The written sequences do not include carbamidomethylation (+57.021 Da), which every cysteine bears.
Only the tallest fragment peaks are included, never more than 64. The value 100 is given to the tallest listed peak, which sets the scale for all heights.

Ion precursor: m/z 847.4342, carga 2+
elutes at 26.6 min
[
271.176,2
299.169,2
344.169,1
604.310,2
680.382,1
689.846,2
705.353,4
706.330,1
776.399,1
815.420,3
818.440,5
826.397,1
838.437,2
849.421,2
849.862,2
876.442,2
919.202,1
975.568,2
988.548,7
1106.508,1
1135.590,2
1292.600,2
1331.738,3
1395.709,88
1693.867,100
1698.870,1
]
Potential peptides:
#1 AAGVPYM[+15.9949]GLLTSQGANK (prob. 0.90)
Calculated monoisotopic mass: 1692.8505 Da
Precursor mass error: +2.0 ppm
Explained intensity: 92%
Bond coverage: 7 of 16
Measured neutral mass: 1692.854 Da
Stretches of unproven order: G3-V4, P5-Y6, G8-L9, S12-K17
Peak identities:
y(6)	604.310
y(7)	705.353
y(8)	818.440
y(10)	988.548
y(11)	1135.590
y(13)	1395.709
y(15) 2+	776.399
b(4)	299.169
b(7)	706.330
b(9)	876.442
y(13)-NH3 2+	689.846
a(4)	271.176
p-H2O 2+	838.437
p	1693.867

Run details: The sample is from Phytophthora nicotianae. The sample: material: zoospore flagella membrane fraction; time: zoospore stage; medium: V8 liquid medium, then 2% water agar for 7 days, zoospores released in water; extract: membrane-enriched (Mem-PER), SDS-PAGE gel band in-gel tryptic digest. Peptides were produced with trypsin as the protease. The measurements were made on timsTOF Pro.